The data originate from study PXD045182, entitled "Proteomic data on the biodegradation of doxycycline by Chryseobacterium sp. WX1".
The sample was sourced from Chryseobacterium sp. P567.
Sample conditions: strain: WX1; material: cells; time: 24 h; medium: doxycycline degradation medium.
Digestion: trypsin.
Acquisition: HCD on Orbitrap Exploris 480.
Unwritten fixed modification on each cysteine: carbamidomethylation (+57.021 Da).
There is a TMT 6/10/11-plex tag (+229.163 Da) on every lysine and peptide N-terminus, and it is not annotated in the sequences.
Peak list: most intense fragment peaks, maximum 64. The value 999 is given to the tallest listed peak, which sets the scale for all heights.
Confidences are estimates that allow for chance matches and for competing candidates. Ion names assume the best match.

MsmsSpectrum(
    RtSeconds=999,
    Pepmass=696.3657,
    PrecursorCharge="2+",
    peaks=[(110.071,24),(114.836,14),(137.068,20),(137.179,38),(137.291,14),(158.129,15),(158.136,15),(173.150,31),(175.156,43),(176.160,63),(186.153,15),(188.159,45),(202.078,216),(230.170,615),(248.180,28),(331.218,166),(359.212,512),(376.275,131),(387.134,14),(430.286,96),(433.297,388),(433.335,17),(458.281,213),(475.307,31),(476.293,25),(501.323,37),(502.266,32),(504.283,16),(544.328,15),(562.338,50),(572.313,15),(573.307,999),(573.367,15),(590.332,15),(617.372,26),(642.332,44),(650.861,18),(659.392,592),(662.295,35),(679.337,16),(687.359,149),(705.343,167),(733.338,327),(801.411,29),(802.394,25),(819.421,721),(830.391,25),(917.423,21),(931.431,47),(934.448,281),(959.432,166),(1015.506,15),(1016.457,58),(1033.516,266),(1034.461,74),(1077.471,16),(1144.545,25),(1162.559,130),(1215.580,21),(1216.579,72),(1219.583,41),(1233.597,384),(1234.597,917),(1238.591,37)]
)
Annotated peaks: 230.17 is whole tag, 331.22 is a1, 359.21 is b1, 376.28 is y1, 387.13 is int. CPE, 430.29 is a2, 433.30 is y2, 458.28 is b2, 544.33 is y3-H2O, 562.34 is y3, 573.31 is b3, 659.39 is y4, 687.36 is precursor-H2O(2+), 705.34 is a4, 733.34 is b4, 801.41 is y5-H2O, 802.39 is y5-NH3, 819.42 is y5, 830.39 is b5, 917.42 is y6-NH3, 934.45 is y6, 959.43 is b6, 1015.51 is y7-H2O, 1016.46 is b7, 1033.52 is y7
Match: EVDCPEGK - near certain, 99%
Mods: only the fixed ones | Chemical formula: C53[13C]8H100N12[15N]2O20S | Monoisotopic mass: 1390.7168 Da | Error: +0.0 ppm | Matched intensity: 69% | Bonds covered: 7 of 7 | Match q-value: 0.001 | Source protein: UDP-3-O-(3-hydroxymyristoyl)glucosamine N-acyltransferase (EU348_04935, A0A411DJK5) | Location: 67-74 | Precursor neutral mass: 1390.717 Da